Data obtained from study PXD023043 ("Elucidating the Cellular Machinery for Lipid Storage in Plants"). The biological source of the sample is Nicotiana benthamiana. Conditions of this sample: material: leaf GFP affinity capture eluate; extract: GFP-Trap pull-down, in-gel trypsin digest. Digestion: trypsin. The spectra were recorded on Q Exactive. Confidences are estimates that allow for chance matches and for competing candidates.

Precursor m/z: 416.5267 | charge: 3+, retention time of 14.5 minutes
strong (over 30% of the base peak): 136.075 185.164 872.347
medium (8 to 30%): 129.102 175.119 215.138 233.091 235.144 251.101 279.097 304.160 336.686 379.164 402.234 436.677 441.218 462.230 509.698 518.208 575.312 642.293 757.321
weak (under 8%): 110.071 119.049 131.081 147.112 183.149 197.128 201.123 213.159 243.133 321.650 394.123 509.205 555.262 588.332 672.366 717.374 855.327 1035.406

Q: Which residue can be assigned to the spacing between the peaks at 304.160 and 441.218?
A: The gap is 137.058, which matches histidine (H), residue mass 137.059.

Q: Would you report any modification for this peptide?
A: No modifications to list.

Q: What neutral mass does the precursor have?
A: 1246.558 Da, from (m/z − 1.00728) × 3.

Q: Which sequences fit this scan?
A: IVYDDSNHER, probability 99%

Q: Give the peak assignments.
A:
110.071,immonium H
136.075,immonium Y
175.119,y1
185.164,a2
213.159,b2
251.101,int(YD-CO)
279.097,int(YD)
304.160,y2
321.650,y5 2+
379.164,y6 2+
394.123,int(YDD)
436.677,y7 2+
441.218,y3
509.205,y8-H2O 2+
509.698,y8-NH3 2+
518.208,y8 2+
555.262,y4
642.293,y5
757.321,y6
855.327,y7-NH3
872.347,y7
1035.406,y8

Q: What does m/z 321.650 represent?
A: Peak m/z 321.650 -> y5 2+: the last 5 residues (SNHER), charge 2+.

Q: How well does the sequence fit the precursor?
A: The calculated m/z equals 416.5266; accordingly, the error equals +0.4 ppm.

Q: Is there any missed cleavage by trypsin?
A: None present.